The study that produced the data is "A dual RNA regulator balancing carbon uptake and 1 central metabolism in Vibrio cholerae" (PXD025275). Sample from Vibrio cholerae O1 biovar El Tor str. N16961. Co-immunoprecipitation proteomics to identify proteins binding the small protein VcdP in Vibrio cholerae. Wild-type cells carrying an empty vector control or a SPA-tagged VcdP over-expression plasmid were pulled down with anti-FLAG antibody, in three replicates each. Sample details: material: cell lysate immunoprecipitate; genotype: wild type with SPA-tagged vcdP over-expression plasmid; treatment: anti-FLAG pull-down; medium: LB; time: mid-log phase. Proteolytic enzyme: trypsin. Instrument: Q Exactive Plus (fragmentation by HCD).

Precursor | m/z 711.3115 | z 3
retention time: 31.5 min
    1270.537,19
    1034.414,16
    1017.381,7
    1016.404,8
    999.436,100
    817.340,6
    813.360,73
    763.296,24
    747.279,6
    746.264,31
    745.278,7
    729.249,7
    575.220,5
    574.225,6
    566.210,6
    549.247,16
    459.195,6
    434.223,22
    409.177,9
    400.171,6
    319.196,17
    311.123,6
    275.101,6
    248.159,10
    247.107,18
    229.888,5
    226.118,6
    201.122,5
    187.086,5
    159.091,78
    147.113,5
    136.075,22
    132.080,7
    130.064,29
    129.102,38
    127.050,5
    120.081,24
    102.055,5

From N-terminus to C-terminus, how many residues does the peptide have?
A total of 19 residues.

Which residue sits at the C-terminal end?
K (lysine).

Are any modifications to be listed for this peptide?
None to report.

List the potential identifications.
1. QYANDNGVDGVWTYDDATK (0.99)

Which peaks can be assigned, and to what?
| m/z | ion |
|---|---|
| 147.113 | y1 |
| 248.159 | y2 |
| 319.196 | y3 |
| 434.223 | y4 |
| 549.247 | y5 |
| 813.360 | y7 |
| 999.436 | y8 |
| 763.296 | b7 |
| 1034.414 | b10 |
| 129.102 | y1-H2O |
| 275.101 | b2-NH3 |
| 459.195 | b4-H2O |
| 574.225 | b5-H2O |
| 746.264 | b7-NH3 |
| 1016.404 | b10-H2O |
| 1017.381 | b10-NH3 |
| 136.075 | imm(Y) |
| 159.091 | imm(W) |

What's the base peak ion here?
Ion y8 is the peak at m/z 999.436: the last 8 residues (WTYDDATK), charge 1+.

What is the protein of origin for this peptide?
Immunoglobulin G-binding protein G (spg, P06654, Streptococcus sp.), residues 328 to 346.

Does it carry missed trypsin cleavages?
No missed sites.